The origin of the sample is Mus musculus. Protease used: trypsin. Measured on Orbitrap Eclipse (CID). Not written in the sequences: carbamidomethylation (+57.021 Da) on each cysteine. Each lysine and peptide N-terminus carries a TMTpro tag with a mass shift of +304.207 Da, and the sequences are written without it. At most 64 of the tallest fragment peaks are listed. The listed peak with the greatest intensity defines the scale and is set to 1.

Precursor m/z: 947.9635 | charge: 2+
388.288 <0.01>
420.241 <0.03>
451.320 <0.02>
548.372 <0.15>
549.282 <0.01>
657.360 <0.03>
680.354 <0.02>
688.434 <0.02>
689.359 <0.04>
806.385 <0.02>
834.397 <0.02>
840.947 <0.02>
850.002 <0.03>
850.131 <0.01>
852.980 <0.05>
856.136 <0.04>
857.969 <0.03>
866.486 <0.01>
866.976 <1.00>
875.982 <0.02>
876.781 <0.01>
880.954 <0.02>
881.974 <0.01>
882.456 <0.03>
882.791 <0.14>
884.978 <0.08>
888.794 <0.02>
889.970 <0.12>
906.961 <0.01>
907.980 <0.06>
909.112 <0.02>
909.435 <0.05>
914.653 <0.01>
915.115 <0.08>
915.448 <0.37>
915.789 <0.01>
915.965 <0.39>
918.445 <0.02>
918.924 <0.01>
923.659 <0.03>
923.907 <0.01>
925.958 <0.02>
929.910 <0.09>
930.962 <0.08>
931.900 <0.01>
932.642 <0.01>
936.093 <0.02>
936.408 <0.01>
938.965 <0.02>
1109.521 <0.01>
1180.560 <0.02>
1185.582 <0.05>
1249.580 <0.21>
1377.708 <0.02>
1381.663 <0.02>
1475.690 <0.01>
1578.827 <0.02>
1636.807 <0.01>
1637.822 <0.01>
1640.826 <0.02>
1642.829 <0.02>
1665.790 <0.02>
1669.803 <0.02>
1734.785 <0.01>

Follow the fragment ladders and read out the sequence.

Precursor at m/z 947.9635 and 2+, hence neutral mass 1893.912 Da.

From the C-terminus, the y series, with water plus one proton (19.018) as its origin:
y1 451.320: +432.302 = K(+304.21)
y2 548.372: +97.052 = P
y? 1475.690: +927.318 = unidentified residues
Going from the last y ion to the whole peptide (MH+): 419.23 = D with the terminal +304.21

b series (read from the N-terminus; start 1.007, a proton):
b1 420.241: +419.234 = D with the terminal +304.21
b2 549.282: +129.041 = E
b4 806.385: +257.103 = maybe A + W, or C(+57.02) + P, or E + Q; order not shown
b6 1109.521: +303.136 = maybe M(+15.99) + R; order not shown
b7 1180.560: +71.039 = A
Beyond the last b ion, up to the whole peptide (MH+, less water): 696.35 = unidentified residues

Given the precursor mass, the b ion at 1180.560 and the y ion at 548.372 break bonds that are 167.00 apart: S(+79.97)

Putting the steps together: DE[257.103 Da][303.136 Da]AS(+79.97)PK. This is not a full sequence.

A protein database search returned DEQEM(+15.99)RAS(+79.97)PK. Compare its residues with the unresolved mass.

Gap 257.103 -> QE (257.101)
Gap 303.136 -> M(+15.99)R (303.137)
Its calculated mass is 1893.915 Da, and the precursor gives 1893.912.

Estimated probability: 0.99
Annotation:
420.24	b1
451.32	y1
548.37	y2
549.28	b2
688.43	y4-98
689.36	y9-98^2+
806.39	b4
915.97	precursor-64^2+
938.97	precursor-18^2+
1109.52	b6
1180.56	b7
1249.58	b8-98
1377.71	y9-98
1475.69	y9